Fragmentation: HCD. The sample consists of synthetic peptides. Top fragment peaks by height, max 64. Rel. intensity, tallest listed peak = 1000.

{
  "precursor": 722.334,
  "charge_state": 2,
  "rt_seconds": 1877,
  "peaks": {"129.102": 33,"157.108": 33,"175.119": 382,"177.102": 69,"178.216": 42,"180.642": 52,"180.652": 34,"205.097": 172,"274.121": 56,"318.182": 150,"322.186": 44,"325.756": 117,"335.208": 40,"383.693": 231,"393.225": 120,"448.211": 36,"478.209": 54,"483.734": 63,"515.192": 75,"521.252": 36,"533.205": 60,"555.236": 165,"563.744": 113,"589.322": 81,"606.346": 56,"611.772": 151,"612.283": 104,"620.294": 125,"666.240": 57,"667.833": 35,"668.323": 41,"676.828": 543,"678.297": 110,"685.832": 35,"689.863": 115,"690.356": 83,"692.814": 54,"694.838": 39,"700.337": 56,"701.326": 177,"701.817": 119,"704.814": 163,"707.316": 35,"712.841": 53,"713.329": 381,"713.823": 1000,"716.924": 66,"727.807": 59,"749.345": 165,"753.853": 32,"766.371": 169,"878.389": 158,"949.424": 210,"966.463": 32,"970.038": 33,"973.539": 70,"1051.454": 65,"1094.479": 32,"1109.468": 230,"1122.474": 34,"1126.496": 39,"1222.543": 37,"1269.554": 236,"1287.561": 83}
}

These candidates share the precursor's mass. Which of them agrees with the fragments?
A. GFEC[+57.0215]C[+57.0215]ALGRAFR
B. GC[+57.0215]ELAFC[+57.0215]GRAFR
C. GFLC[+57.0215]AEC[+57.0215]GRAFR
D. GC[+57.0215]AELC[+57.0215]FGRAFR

C, GFLC[+57.0215]AEC[+57.0215]GRAFR. A count of matched b and y ions gives 9 for A, 10 for B, 19 for C and 7 for D.

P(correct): 0.99
Labelled peaks:
- y1-H2O, 157.11
- y1, 175.12
- a2, 177.10
- b2, 205.10
- int(LC[+57.0215]), 274.12
- b3, 318.18
- y2, 322.19
- y6^2, 383.69
- y3, 393.23
- y7^2, 448.21
- b4, 478.21
- y8^2, 483.73
- y9-NH3^2, 555.24
- y9^2, 563.74
- y5-NH3, 589.32
- y5, 606.35
- y10-NH3^2, 611.77
- y10^2, 620.29
- b6, 678.30
- p-H2O^2, 713.33
- p-NH3^2, 713.82
- y6-NH3, 749.35
- y6, 766.37
- y7-NH3, 878.39
- y8-NH3, 949.42
- y8, 966.46
- b9, 1051.45
- y9-NH3, 1109.47
- b10, 1122.47
- y9, 1126.50
- y10-NH3, 1222.54
- b11, 1269.55